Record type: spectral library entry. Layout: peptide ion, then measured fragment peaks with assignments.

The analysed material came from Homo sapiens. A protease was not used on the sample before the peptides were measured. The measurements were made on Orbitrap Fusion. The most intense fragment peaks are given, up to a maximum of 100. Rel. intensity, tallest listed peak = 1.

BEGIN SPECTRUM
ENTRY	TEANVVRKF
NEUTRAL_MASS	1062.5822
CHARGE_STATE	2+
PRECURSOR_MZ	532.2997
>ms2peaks
101.071 (0.010)
102.055 (0.020) (imm E)
120.081 (0.037) (imm F)
129.102 (0.036)
136.076 (0.031)
140.071 (0.058)
166.087 (0.019) (y1+)
168.066 (0.052)
170.045 (0.014)
173.092 (0.017)
173.439 (0.018)
186.087 (0.039) (int(AN))
186.124 (0.015) (int(NV-CO))
203.103 (0.318) (a2+)
213.087 (0.016) (b2-H2O+)
214.119 (0.010) (int(NV))
231.098 (0.286) (b2+)
239.151 (0.014)
268.178 (0.022)
284.125 (0.024) (b3-H2O+)
285.156 (0.023) (int(ANV))
294.182 (0.032) (y2+)
297.120 (0.020)
302.135 (0.049) (b3+)
317.145 (0.017)
369.177 (0.057)
381.735 (0.025) (y6++)
384.273 (0.025) (int(VRK))
408.741 (0.011) (y7-NH3++)
416.177 (0.029) (b4+)
417.255 (0.067) (y7++)
433.257 (0.033) (y3-NH3+)
450.284 (0.078) (y3+)
458.764 (0.015)
472.770 (0.034) (y8-H2O++)
481.774 (0.026) (y8++)
483.342 (0.019) (int(VVRK))
515.248 (0.015) (b5+)
523.296 (0.021) (precursor-H2O++)
540.323 (0.033)
549.352 (0.247) (y4+)
559.337 (0.018)
597.383 (0.037)
648.421 (0.206) (y5+)
658.403 (0.013)
668.421 (0.118)
686.431 (0.060)
745.439 (0.073) (y6-NH3+)
762.465 (0.390) (y6+)
770.416 (0.022) (b7+)
773.429 (0.028)
797.471 (0.013)
816.474 (0.144) (y7-NH3+)
833.501 (1.000) (y7+)
944.531 (0.034) (y8-H2O+)
945.514 (0.018) (y8-NH3+)
962.545 (0.070) (y8+)
973.510 (0.031)
END SPECTRUM
Est. probability: 99%

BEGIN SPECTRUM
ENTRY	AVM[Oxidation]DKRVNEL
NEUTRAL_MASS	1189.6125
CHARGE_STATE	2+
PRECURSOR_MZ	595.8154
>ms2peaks
100.367 (0.019)
102.055 (0.026) (imm E)
104.053 (0.023) (imm M)
107.714 (0.020)
111.027 (0.027)
120.081 (0.041)
124.609 (0.029)
127.615 (0.031)
129.102 (0.122)
131.323 (0.030)
132.102 (0.035) (y1+)
134.254 (0.042)
135.703 (0.030)
143.118 (0.476) (a2+)
144.403 (0.028)
147.113 (0.034)
149.675 (0.030)
159.092 (0.094)
163.250 (0.032)
171.113 (0.201) (b2+)
171.480 (0.030)
173.437 (0.233)
173.447 (0.348)
182.299 (0.030)
188.070 (0.047)
197.129 (0.035)
240.099 (0.042)
315.650 (0.069)
315.672 (0.063)
357.071 (0.064)
420.281 (0.079)
441.088 (0.059)
479.266 (0.018)
510.763 (0.164) (y8++)
528.296 (0.098)
538.249 (0.062)
630.358 (0.081) (y5+)
713.254 (0.066)
758.453 (0.736) (y6+)
825.427 (0.069)
870.284 (0.066)
873.479 (0.222) (y7+)
876.807 (0.133)
876.907 (0.123)
956.519 (1.000) (y8-CH4SO+)
969.423 (0.084)
1020.514 (0.101) (y8+)
1118.759 (0.073)
1126.628 (0.692)
END SPECTRUM
Est. probability: 99%